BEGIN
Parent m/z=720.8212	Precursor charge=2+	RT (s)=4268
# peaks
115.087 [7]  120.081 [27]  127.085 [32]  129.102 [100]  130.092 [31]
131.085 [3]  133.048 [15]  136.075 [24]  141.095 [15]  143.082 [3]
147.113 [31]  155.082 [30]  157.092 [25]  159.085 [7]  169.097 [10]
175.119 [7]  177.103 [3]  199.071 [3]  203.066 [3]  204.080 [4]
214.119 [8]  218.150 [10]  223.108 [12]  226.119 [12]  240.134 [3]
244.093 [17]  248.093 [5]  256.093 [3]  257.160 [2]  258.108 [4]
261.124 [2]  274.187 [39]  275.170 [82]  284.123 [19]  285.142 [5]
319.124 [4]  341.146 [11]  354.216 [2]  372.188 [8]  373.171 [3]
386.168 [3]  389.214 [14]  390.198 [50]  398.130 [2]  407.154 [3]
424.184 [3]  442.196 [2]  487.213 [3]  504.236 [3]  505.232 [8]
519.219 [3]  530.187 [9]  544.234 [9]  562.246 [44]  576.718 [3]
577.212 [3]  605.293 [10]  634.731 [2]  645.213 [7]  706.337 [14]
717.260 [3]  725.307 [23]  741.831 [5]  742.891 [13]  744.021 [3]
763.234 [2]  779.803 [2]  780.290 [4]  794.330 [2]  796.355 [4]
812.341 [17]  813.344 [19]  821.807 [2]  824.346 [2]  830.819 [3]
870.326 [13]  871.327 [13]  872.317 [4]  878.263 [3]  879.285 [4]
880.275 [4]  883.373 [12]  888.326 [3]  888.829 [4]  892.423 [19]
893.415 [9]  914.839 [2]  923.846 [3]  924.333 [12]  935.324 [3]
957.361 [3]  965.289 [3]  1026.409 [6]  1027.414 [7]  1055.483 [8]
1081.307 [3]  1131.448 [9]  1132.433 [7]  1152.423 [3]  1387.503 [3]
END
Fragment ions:
175.119  y1
274.187  y2
389.214  y3
504.236  y4
605.293  y5
706.337  y6
892.423  y7
1055.483  y8
143.082  b2
258.108  b3
386.168  b4
257.160  y2-17
372.188  y3-17
487.213  y4-17
115.087  a2
136.075  imm Y
Plausible peptides:
- AADQYWTTN[Deamidated]DVR	99%
Modifications: deamidation on N9
Molecular formula: C62H89N17O23
Monoisotopic mass: 1439.6317 Da
Intensity explained: 15%
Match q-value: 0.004
Stretches of unproven order: none

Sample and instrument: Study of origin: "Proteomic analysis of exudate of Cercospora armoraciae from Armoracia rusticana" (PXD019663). The sample under study is from Cercospora armoraciae. Recorded for this sample: material: hyphal exudate droplets; medium: potato dextrose agar; time: 20 days growth. Proteins were cut into peptides with trypsin. For these measurements the instrument was Orbitrap Fusion Lumos.